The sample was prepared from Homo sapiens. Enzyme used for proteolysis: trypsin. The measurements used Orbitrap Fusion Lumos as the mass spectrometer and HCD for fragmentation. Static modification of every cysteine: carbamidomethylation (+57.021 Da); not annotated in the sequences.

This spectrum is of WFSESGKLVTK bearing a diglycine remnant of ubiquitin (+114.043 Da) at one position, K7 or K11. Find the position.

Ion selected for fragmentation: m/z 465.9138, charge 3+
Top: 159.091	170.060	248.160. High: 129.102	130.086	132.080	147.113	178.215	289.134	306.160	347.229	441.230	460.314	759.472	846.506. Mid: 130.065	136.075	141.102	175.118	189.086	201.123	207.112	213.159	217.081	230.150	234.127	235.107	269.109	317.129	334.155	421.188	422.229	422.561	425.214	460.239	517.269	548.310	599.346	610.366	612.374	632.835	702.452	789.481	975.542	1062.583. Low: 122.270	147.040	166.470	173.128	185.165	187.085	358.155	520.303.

The site of modification is K7; the peptide is WFSESGK[GG]LVTK. y1 at 147.113, y2 at 248.160 and y4 at 460.314 can be explained by K7 but not by K11.

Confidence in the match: confident
Fragment ions: 129.102 -> y1-H2O, 130.086 -> y1-NH3, 147.113 -> y1, 159.091 -> immonium W, 173.128 -> int VT-CO, 185.165 -> int LV-CO, 189.086 -> int SE-CO, 201.123 -> int VT, 207.112 -> int FS-CO, 213.159 -> int LV, 217.081 -> int SE, 230.150 -> y2-H2O, 235.107 -> int FS, 248.160 -> y2, 306.160 -> a2, 334.155 -> b2, 347.229 -> y3, 421.188 -> b3, 460.239 -> parent-NH3^3, 460.314 -> y4, 702.452 -> y5, 759.472 -> y6, 846.506 -> y7, 975.542 -> y8, 1062.583 -> y9